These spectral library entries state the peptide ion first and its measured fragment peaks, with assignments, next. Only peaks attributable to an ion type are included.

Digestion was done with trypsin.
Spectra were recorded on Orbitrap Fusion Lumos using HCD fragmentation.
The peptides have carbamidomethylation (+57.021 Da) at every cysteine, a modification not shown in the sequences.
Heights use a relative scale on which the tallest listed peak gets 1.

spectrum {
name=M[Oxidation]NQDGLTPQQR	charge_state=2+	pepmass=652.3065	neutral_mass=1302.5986
#m/z,intensidad,asignación
175.118,0.14,y1
198.086,0.04,b2-CH4SO
245.058,0.05,b2-NH3
262.084,0.25,b2
303.175,0.06,y2
390.142,0.21,b3
488.142,0.12,b4-NH3
505.169,0.13,b4
511.260,0.05,y4-NH3
528.285,1.00,y4
629.332,0.64,y5
643.790,0.11,precursor-NH3++
742.414,0.09,y6
759.294,0.06,b7-NH3
776.319,0.05,b7
799.435,0.57,y7
914.461,0.75,y8
1042.516,0.26,y9
1156.559,0.12,y10
}
Certainty: very high, 99%

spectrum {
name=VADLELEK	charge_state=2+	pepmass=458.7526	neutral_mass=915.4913
#m/z,intensidad,asignación
102.055,0.11,imm E
129.102,0.34,y1-H2O
130.086,0.10,y1-NH3
143.117,0.76,a2
147.112,0.29,y1
171.112,0.46,b2
258.144,0.18,a3
276.155,0.17,y2
286.139,0.12,b3
358.160,0.21,internal DLE
389.239,0.24,y3
429.197,0.11,internal ADLE
518.281,0.14,y4
631.367,0.32,y5
746.392,0.99,y6
817.429,1.00,y7
}
Certainty: very high, 99%